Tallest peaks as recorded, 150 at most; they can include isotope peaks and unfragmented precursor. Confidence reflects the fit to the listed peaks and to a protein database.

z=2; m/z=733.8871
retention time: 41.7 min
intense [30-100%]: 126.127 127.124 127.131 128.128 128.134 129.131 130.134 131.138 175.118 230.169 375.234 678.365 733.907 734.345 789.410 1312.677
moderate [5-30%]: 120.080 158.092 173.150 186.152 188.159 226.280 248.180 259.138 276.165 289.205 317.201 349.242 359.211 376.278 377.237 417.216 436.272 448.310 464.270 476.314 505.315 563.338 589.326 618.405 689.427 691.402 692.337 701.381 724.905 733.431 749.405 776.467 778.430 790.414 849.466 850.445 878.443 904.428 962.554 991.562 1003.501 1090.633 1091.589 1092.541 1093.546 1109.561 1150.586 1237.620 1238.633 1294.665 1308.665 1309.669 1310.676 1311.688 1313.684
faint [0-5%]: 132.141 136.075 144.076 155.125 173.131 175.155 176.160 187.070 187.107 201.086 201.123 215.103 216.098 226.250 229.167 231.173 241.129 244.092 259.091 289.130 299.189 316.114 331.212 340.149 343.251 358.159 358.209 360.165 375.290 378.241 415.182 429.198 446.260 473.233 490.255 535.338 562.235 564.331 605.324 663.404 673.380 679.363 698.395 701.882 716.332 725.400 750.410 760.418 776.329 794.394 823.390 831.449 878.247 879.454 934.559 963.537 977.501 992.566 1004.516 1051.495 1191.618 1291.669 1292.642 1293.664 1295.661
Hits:
1) (+229.16)-SFVDAEVDVTR	confident, 99%
Modifications: a TMT 6/10/11-plex tag on the N-terminus | Bond coverage: 10 of 10 | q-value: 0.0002 | Source protein: Parafibromin (CDC73, Q6P1J9) | Location: 212-222 | Neutral mass: 1465.760 Da | Residues the ladder does not order: none
Peak annotations: F immonium (120.08), reporter (126.13), reporter (127.12), reporter (127.13), reporter (128.13), reporter (128.13), reporter (129.13), reporter (130.13), reporter (131.14), reporter isotope (132.14), y1-NH3 (158.09), y1 (175.12), whole tag (230.17), whole tag isotope (231.17), y2-NH3 (259.14), y2 (276.17), a1 (289.21), int. DAE (316.11), b1 (317.20), y3-NH3 (358.21), y3 (375.23), int. VDAE (415.18), a2 (436.27), b2-H2O (446.26), b2 (464.27), y4-NH3 (473.23), y4 (490.26), a3 (535.34), b3 (563.34), y5 (589.33), b4 (678.37), b4 isotope (679.36), b5 (749.41), b5 isotope (750.41), y7 (789.41), y7 isotope (790.41), a6 (850.45), b6 (878.44), b6 isotope (879.45), y8 (904.43), b7 (977.50), y9 (1003.50), b8 (1092.54), b8 isotope (1093.55), y10 (1150.59), b9 (1191.62), b10 (1292.64)

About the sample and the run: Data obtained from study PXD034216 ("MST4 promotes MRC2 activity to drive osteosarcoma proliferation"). organism=Homo sapiens. The sample: strain: SaOS-2; material: osteosarcoma cells; tmt mix: MST4 overexpression and empty vector control, three replicates each. Digest: trypsin. Data were collected with HCD fragmentation on Orbitrap Fusion.